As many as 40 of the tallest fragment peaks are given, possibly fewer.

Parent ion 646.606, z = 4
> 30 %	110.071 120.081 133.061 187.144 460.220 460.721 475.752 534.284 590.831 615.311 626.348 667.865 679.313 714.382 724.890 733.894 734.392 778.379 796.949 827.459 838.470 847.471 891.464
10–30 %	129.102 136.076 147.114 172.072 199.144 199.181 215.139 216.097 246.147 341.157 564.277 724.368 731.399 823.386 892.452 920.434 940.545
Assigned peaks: 564.28 is y4; 679.31 is y5; 778.38 is y6; 891.46 is y7; 534.28 is b9²⁺; 590.83 is b10²⁺; 626.35 is b11²⁺; 733.89 is b13²⁺; 615.31 is y5-CH4SO; 714.38 is y6-CH4SO; 827.46 is y7-CH4SO; 940.55 is y8-CH4SO; 120.08 is b2-H2O²⁺; 475.75 is b8-H2O²⁺; 667.87 is b12-H2O²⁺; 724.89 is b13-H2O²⁺; 838.47 is b15-NH3²⁺; 216.10 is internal TN; 110.07 is immonium H; 734.39 is b13²⁺ M+1
Proposed peptide: KQLLHSC(+57.02)TVIATNILLVDEIM(+15.99)R (good)
Modifications: carbamidomethylation on C7 and oxidation on M21
Calculated monoisotopic mass: 2582.3924 Da
Intensity explained: 55%
Backbone bonds with an ion: 8 of 21
Protein match: T-complex protein 1 subunit zeta (Cct6a, P80317)
Location: 502-523
Taxon: Mus musculus
Order taken from the database: K1-V9, T12-N13, E19-R22

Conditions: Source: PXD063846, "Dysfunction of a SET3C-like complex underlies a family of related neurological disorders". Organism(s): Mus musculus. Proteins were digested with trypsin. Which fragmentation method? HCD.